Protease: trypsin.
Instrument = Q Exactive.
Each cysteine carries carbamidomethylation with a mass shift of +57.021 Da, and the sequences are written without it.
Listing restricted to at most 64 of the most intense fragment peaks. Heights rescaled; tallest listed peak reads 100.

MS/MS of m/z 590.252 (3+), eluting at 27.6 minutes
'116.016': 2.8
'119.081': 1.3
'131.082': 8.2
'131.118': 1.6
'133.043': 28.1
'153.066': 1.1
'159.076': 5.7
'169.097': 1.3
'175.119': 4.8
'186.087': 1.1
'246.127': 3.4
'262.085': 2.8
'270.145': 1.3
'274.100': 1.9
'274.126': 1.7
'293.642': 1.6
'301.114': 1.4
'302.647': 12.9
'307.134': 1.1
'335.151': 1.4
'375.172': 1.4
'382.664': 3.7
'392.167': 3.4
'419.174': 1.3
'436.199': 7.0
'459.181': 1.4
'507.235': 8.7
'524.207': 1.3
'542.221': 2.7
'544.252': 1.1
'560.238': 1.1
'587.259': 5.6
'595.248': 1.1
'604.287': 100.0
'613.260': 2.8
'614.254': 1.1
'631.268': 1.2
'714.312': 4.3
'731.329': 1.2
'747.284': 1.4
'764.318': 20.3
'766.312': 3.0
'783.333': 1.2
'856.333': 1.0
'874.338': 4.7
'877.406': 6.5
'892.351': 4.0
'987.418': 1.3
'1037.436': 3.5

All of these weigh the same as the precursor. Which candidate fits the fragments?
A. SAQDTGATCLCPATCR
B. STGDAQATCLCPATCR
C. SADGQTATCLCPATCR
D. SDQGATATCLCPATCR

The answer is SADGQTATCLCPATCR, option C.

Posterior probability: 99%
Fragment ions: y5 604.29 | imm. C(cam) 133.04 | y6 764.32 | y5²⁺ 302.65 | y4 507.24 | a2 131.08 | y3 436.20 | y7 877.41 | b2 159.08 | y5-NH3 587.26 | y1 175.12 | b9-H2O 874.34 | b8-H2O 714.31 | b9 892.35 | y6²⁺ 382.66 | y8 1037.44 | internal-TC 262.09 | b7-H2O 613.26 | b6-H2O 542.22 | b3 274.10 | y5-H2O²⁺ 293.64 | b5 459.18 | y2 335.15 | internal-TCL 375.17 | internal-DGQ 301.11 | y6-NH3 747.28 | internal-PA 169.10 | internal-PAT 270.15 | y3-NH3 419.17 | b10-H2O 987.42 | b7 631.27 | b6 560.24 | internal-GQ 186.09